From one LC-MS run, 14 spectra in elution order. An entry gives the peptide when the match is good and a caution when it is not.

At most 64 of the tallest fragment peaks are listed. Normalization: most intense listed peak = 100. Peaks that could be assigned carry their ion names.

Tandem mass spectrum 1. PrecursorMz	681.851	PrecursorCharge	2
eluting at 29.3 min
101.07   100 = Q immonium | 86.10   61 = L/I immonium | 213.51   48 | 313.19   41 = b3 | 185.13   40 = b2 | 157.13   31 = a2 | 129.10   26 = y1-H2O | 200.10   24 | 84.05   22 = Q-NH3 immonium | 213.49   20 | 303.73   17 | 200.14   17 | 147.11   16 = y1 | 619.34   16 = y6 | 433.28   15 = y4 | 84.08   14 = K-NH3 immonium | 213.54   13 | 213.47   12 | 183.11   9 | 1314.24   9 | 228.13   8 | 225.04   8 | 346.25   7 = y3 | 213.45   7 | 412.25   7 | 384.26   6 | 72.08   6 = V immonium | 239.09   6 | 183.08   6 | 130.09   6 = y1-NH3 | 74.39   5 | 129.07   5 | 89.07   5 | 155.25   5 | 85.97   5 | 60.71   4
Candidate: LAQVDTDADSAKK at M+1 (confident, 99%)

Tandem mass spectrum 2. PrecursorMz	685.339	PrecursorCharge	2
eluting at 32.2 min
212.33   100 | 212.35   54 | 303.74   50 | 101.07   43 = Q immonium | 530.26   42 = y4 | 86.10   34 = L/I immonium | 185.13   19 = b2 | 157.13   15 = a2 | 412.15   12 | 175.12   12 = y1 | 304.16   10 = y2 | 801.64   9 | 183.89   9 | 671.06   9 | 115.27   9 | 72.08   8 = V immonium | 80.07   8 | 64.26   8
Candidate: LAQGENVQPEER (likely, 80%)

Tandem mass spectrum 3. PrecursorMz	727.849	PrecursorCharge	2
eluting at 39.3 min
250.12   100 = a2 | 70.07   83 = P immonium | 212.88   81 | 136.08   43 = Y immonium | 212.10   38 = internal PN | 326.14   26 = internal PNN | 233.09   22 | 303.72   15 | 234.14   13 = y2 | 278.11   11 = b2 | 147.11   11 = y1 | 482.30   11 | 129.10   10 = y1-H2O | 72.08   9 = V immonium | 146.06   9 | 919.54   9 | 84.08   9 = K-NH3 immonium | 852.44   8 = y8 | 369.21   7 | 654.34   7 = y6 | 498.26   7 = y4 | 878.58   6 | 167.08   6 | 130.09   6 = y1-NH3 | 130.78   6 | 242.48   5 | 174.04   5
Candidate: NYPNNPTGVTYSK (probable, 90%)

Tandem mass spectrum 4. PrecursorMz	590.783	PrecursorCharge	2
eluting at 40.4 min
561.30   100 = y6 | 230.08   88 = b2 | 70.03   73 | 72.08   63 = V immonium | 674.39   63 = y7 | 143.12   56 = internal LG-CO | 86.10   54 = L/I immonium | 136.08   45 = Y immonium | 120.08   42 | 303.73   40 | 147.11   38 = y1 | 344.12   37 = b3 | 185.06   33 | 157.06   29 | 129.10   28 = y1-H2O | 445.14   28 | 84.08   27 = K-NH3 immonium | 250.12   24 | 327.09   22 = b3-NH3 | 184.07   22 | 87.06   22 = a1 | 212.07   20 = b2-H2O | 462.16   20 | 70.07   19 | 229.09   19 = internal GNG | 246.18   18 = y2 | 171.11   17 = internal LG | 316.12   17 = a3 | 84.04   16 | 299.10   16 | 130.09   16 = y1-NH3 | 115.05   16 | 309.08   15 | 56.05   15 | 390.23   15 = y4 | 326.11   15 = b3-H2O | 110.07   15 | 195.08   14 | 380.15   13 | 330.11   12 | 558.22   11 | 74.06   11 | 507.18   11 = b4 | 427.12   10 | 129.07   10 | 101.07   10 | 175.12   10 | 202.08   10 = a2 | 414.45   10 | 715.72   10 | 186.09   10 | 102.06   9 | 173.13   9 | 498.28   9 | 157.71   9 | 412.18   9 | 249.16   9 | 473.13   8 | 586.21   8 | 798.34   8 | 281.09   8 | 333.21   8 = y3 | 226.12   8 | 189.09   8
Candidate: NN[Deamidated]NYLGNGSVK (possible, 40%); N[Deamidated]NNYLGNGSVK (unlikely, 35%); NNN[Deamidated]YLGNGSVK (unlikely, 25%)

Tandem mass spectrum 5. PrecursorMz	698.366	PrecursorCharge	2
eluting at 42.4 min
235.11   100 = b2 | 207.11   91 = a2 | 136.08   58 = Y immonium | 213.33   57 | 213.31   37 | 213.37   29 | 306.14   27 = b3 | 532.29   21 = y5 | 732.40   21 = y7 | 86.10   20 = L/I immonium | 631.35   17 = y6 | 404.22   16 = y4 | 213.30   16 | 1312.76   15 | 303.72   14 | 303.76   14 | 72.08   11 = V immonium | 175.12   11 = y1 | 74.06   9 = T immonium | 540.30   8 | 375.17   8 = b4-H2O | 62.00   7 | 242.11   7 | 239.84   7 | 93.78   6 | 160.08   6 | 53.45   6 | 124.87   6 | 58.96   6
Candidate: AYASTGLTVQSAAR (confident, 99%)

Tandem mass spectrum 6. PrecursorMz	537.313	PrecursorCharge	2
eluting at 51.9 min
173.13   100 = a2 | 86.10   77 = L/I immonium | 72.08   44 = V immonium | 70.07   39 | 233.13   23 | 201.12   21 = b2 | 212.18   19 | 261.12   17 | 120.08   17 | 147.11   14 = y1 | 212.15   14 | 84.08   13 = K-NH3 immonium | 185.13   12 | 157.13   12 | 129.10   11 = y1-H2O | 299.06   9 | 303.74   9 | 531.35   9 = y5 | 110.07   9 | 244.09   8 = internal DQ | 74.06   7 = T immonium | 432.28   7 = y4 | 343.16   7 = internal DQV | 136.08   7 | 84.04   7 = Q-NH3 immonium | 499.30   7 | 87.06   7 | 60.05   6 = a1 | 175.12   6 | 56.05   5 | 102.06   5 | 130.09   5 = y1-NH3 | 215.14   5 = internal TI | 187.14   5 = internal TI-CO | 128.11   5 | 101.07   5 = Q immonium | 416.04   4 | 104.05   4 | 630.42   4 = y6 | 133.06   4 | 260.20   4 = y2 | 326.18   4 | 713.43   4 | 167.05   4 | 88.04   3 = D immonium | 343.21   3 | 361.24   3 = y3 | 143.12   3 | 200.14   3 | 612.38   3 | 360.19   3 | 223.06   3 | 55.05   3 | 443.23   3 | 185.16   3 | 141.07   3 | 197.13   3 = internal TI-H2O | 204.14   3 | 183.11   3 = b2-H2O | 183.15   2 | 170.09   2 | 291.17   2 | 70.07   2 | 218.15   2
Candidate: SIDQVVATIK (probable, 95%)

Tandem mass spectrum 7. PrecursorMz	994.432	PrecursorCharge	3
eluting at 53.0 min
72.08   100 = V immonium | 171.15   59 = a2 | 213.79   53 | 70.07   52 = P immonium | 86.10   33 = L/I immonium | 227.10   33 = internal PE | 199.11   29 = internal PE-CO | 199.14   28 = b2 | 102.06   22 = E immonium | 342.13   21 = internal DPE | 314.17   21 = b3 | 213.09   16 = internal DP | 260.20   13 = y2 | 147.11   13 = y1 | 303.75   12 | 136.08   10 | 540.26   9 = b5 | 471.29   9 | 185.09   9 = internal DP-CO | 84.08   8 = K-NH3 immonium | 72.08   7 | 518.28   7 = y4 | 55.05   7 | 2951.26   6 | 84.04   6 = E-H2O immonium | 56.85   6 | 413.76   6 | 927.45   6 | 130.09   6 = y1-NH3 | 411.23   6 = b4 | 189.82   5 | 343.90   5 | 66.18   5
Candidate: VVDPEPEDDDSDDISDSTESWKEELK at M+2 (probable, 90%)

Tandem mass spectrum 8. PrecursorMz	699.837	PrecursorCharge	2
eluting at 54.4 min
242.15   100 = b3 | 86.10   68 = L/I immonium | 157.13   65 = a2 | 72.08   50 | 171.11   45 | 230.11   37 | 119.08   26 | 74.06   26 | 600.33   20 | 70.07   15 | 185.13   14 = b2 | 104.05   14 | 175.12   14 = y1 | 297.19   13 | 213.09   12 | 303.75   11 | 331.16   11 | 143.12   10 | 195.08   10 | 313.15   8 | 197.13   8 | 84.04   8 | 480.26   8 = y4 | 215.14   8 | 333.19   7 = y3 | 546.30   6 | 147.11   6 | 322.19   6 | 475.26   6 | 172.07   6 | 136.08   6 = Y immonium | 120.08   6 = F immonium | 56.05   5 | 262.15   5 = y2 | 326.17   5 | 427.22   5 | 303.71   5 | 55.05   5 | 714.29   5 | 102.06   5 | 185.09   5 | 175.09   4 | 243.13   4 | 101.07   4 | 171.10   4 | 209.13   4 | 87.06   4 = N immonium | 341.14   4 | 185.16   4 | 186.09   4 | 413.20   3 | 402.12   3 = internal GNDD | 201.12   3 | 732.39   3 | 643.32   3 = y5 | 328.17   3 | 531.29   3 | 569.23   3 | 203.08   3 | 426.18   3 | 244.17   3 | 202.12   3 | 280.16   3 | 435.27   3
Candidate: AIGNDDLGYFASR (likely, 75%)

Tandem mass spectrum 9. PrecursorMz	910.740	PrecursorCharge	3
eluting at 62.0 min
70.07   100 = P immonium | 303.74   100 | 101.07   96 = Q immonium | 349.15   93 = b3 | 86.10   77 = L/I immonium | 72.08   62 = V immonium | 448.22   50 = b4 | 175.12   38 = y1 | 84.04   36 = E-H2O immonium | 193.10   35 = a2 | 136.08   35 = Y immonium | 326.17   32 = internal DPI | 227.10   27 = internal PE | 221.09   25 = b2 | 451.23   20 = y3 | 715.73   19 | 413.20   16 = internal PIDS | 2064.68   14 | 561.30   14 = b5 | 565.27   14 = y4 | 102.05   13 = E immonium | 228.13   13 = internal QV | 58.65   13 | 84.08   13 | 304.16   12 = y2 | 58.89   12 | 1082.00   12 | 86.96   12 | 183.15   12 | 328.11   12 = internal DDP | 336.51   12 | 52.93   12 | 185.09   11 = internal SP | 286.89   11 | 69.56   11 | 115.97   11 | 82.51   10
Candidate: GYQVIDDPIDSPEVETDEYNFER (probable, 90%)

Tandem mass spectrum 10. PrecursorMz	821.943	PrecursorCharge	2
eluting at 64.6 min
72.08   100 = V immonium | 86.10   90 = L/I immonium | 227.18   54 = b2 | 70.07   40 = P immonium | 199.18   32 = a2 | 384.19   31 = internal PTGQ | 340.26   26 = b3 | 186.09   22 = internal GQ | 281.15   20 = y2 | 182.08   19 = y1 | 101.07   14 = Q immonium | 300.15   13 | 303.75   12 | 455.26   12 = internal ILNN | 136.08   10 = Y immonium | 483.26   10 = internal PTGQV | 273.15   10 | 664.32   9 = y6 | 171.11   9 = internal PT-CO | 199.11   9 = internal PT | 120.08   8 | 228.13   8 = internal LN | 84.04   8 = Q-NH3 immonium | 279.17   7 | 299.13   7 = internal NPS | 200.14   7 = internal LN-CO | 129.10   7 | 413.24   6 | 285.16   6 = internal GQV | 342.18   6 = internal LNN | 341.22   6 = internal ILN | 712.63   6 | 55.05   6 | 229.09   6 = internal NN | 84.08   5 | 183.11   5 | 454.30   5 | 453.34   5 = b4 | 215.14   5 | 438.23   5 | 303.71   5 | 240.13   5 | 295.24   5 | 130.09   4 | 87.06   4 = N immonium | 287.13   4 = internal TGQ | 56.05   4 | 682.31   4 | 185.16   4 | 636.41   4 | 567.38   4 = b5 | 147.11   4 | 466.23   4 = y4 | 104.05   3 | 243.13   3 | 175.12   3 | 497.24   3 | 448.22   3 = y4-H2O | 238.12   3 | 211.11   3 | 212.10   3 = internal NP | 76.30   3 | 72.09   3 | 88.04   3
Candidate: LIILNNPSNPTGQVY (confident, 99%)

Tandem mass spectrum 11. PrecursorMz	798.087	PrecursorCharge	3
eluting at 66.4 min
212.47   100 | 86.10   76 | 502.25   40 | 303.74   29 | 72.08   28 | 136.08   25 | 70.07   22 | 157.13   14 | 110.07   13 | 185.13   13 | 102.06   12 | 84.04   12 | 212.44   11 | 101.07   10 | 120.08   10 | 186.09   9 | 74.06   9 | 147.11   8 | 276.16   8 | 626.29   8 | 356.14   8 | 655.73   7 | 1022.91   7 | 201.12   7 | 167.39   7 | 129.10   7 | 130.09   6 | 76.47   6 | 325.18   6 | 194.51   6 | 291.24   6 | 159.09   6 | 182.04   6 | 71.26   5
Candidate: no peptide assigned

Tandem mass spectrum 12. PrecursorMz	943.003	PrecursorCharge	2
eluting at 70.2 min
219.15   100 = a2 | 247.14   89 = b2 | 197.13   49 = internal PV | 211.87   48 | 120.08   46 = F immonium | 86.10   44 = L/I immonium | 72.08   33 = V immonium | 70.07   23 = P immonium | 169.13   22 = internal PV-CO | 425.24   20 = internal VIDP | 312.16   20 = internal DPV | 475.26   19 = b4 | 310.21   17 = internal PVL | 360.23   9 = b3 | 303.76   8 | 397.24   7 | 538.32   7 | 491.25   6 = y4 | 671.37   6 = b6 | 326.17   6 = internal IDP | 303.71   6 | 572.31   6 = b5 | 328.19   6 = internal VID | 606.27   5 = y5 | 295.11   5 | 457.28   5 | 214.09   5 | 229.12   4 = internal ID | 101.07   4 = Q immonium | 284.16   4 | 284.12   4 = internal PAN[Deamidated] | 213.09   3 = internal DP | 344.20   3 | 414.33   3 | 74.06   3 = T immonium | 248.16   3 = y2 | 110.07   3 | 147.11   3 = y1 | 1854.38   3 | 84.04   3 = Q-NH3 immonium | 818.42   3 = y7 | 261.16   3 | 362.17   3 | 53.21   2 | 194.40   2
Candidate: FVIDPVLPAN[Deamidated]LVDDQTK (probable, 90%)

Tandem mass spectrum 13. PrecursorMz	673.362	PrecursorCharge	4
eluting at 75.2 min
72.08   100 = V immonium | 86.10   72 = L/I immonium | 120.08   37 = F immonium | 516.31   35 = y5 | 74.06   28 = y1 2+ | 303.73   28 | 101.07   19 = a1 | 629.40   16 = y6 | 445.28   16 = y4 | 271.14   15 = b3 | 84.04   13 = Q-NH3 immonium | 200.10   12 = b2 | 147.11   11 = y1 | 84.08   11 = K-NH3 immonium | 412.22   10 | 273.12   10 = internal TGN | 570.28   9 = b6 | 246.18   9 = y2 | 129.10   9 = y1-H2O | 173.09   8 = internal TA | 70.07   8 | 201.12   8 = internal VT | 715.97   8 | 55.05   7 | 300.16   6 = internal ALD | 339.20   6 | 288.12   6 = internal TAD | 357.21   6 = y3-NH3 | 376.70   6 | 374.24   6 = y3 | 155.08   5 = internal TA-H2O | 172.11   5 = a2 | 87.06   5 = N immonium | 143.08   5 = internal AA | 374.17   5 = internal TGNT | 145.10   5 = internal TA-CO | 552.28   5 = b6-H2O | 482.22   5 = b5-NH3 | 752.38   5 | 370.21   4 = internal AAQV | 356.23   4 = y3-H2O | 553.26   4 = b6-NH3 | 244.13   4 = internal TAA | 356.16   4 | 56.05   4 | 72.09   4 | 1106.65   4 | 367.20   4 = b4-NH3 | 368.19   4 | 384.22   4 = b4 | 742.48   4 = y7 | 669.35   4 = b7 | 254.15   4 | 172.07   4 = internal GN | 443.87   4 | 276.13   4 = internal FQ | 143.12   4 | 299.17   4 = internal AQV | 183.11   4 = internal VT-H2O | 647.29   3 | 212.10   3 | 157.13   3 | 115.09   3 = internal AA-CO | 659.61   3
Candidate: QAALDAVTAAVTGNTFQTADLIAAQVK at M+2 (probable, 90%)

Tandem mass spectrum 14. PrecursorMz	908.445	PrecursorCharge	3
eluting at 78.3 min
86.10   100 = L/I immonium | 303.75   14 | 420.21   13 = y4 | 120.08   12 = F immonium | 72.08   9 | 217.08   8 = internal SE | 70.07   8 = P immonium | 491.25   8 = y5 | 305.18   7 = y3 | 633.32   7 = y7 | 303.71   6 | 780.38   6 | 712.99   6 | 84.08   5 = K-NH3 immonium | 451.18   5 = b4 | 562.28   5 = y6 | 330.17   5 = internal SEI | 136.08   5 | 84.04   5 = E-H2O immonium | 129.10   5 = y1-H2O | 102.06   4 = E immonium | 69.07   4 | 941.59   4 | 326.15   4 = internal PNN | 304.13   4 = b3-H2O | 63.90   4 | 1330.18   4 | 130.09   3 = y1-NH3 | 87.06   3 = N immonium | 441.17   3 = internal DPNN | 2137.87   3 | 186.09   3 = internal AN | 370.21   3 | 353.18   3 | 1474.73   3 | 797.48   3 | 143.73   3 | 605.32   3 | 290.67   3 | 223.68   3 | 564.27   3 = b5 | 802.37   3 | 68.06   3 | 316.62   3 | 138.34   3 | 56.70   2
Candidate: FSSEIQDPNNISEIIANAFAAAN[Deamidated]GTK (probable, 90%)

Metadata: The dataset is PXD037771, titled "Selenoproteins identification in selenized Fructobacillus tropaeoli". Sample species: Fructobacillus tropaeoli. The study examines how the lactic acid bacterium Fructobacillus tropaeoli CRL 2034 makes selenoproteins. Cells were grown with 0 or 5 ppm selenium, and their cell-free extracts were separated by size-exclusion chromatography with selenium detection by ICP-MS. The main selenium peak was then digested and analysed by shotgun proteomics. Sample conditions: strain: CRL 2034; material: cell-free extract; medium: MRSf; time: 24 h growth; extract: size-exclusion chromatography selenium peak fraction, trypsin digest. For digestion, trypsin was used. Instrument: Q Exactive HF; fragmentation: HCD.